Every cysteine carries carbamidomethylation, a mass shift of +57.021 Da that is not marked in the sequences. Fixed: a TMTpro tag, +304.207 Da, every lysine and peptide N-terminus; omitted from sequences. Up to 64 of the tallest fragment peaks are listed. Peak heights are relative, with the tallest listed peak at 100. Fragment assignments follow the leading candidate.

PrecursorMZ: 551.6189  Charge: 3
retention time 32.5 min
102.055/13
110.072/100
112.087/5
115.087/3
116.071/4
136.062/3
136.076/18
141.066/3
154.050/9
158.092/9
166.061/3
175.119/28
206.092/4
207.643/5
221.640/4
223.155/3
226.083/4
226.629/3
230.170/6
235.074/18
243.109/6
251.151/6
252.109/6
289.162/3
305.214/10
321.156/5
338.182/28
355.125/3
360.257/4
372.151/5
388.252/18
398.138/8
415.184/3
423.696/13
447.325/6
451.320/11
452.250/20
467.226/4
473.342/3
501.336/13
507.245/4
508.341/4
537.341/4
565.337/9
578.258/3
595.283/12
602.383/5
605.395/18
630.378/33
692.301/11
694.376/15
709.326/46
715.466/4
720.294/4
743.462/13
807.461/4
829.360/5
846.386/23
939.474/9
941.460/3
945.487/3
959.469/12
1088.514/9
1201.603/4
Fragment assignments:
175.12: y1 +R
338.18: y2 +Y
467.23: y3 +E
595.28: y4 +Q
709.33: y5 +N
846.39: y6 +H
423.70: y6(2+)
959.47: y7 +L
1088.51: y8 +E
1201.60: y9 +I
452.25: b1 +M(ox)
565.34: b2 +I
694.38: b3 +E
807.46: b4 +L
158.09: y1-NH3
321.16: y2-NH3
578.26: y4-NH3
692.30: y5-NH3
829.36: y6-NH3
415.18: y6-NH3(2+)
941.46: y7-H2O
501.34: b2-CH4SO
630.38: b3-CH4SO
743.46: b4-CH4SO
537.34: a2
223.16: int LH-CO
243.11: int NQ
251.15: int LH
252.11: int HN
372.15: int NQE
102.06: E immonium
110.07: H immonium
112.09: R-NH3 immonium
136.08: Y immonium
305.21: cleaved tag
Peptide: M(ox)IELHNQEYR
Confidence in the match: near certain
Mods: oxidation on M1
Chemical formula: C65[13C]7H114N18[15N]2O22S
Theoretical neutral mass: 1651.8313 Da
Backbone bonds with an ion: 9 of 9
Source protein: Procathepsin L (CTSL, P07711)
Residues: 58-67
Measured neutral mass: 1651.835 Da

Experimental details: Derived from Homo sapiens. Conditions of this sample: strain: PC3; fraction: 5. Peptides were produced with trypsin as the protease. The instrument was Q Exactive, and the fragmentation method was HCD.